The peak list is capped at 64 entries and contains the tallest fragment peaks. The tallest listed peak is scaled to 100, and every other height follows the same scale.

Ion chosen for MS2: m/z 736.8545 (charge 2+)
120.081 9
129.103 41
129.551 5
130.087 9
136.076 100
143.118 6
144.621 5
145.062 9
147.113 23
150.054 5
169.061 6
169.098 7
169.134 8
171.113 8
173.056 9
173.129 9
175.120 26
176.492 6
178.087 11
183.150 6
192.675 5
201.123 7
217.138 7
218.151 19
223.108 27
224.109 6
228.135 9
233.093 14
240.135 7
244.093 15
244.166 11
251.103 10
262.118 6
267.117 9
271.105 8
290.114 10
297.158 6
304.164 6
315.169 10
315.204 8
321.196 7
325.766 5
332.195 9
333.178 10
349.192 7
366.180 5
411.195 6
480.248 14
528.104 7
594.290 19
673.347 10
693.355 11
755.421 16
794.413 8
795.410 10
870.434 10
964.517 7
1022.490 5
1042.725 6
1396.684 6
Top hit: YSGSGGGLTVNFDAK
Chance of being right: 0.50
Next best: YSGSGGGITVNFDAK (prob. 0.50)
These differ only by I and L, which have the same mass.
Precursor neutral mass: 1471.694 Da
Fragment ions (top candidate): 136.076 [imm Y], 129.103 [y1-H2O+], 223.108 [a2+], 147.113 [y1+], 594.290 [y5+], 218.151 [y2+], 233.093 [b2-H2O+], 480.248 [y4+], 693.355 [y6+], 333.178 [y3+], 290.114 [b3-H2O+], 315.169 [y3-H2O+], 251.103 [b2+], 130.087 [y1-NH3+], 228.135 [int. GGL], 145.062 [int. SG], 120.081 [imm F], 794.413 [y7+], 171.113 [int. GL], 964.517 [y9+], 201.123 [y2-NH3+], 143.118 [int. GL-CO], 262.118 [int. NF]

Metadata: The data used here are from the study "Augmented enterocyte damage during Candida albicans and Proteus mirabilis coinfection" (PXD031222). Species in the dataset: Candida albicans and Proteus mirabilis HI4320. Recorded for this sample: strain: HI4320; medium: KBM cell culture medium; treatment: none (unconditioned medium); time: 5 h. The digesting enzyme was trypsin. The peptides were measured on Q Exactive HF.